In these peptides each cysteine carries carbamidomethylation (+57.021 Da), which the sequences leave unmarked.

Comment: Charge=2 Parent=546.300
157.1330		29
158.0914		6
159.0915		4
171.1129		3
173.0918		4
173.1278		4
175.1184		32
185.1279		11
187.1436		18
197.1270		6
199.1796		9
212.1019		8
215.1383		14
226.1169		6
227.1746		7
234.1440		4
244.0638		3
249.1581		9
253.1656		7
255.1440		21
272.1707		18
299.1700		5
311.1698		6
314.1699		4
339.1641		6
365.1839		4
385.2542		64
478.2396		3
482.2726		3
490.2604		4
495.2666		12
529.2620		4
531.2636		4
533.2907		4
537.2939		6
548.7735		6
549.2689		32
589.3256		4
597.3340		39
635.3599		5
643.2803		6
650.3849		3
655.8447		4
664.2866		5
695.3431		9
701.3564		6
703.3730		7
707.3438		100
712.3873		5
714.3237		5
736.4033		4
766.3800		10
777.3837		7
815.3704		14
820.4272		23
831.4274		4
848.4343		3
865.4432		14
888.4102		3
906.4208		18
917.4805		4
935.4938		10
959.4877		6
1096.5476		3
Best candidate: [Gln->pyro-Glu]-QNLRPDIPR 99%
Mods: cyclisation to pyroglutamate on the N-terminus
Formula: C47H78N16O14
Monoisotopic mass: 1090.5883 Da
Intensity explained: 49%
Cleavages seen: 5 of 8
Measured neutral mass: 1090.585 Da
Residues whose order the peaks leave open: Q1-L3, P5-D6
Assignments:
157.1330		29 = unassigned
158.0914		6 = y1-NH3
159.0915		4 = unassigned
171.1129		3 = unassigned
173.0918		4 = unassigned
173.1278		4 = unassigned
175.1184		32 = y1
185.1279		11 = unassigned
187.1436		18 = unassigned
197.1270		6 = unassigned
199.1796		9 = unassigned
212.1019		8 = unassigned
215.1383		14 = unassigned
226.1169		6 = unassigned
227.1746		7 = unassigned
234.1440		4 = unassigned
244.0638		3 = unassigned
249.1581		9 = unassigned
253.1656		7 = unassigned
255.1440		21 = y2-NH3
272.1707		18 = y2
299.1700		5 = y5 2+
311.1698		6 = a3
314.1699		4 = unassigned
339.1641		6 = b3
365.1839		4 = unassigned
385.2542		64 = y3
478.2396		3 = b4-NH3
482.2726		3 = y4-H2O
490.2604		4 = unassigned
495.2666		12 = b4
529.2620		4 = unassigned
531.2636		4 = unassigned
533.2907		4 = unassigned
537.2939		6 = precursor-H2O 2+
548.7735		6 = unassigned
549.2689		32 = unassigned
589.3256		4 = unassigned
597.3340		39 = y5
635.3599		5 = unassigned
643.2803		6 = unassigned
650.3849		3 = unassigned
655.8447		4 = unassigned
664.2866		5 = unassigned
695.3431		9 = unassigned
701.3564		6 = unassigned
703.3730		7 = unassigned
707.3438		100 = b6
712.3873		5 = unassigned
714.3237		5 = unassigned
736.4033		4 = y6-NH3
766.3800		10 = unassigned
777.3837		7 = unassigned
815.3704		14 = unassigned
820.4272		23 = b7
831.4274		4 = unassigned
848.4343		3 = unassigned
865.4432		14 = unassigned
888.4102		3 = unassigned
906.4208		18 = unassigned
917.4805		4 = b8
935.4938		10 = unassigned
959.4877		6 = unassigned
1096.5476		3 = unassigned
Likely interfering peptide: TLITLHQQGEQITR (3+), giving 215.1383 (b2) | 703.3730 (y6) | 831.4274 (y7) | 959.4877 (y8) | 1096.5476 (y9)

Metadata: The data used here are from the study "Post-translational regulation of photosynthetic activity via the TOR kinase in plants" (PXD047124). In terms of species, the sample is from Nicotiana benthamiana. The study asks how TOR kinase regulates the chloroplast ppGpp synthase RSH3. Proteomic runs in Nicotiana benthamiana leaves test proximity labelling of proteins by TurboID-LST8 against a TurboID-YFP control (with or without co-expressed RSH3-GFP, 30 min or 2 h biotin). They also map phosphosites on immunoprecipitated RSH3 N-terminal region-GFP after TOR inhibition with AZD-8055 or a mock control. Sample conditions: material: leaf; treatment: biotin labelling; extract: streptavidin enrichment of biotinylated proteins. Cleavage enzyme: trypsin. Setup: Q Exactive, HCD.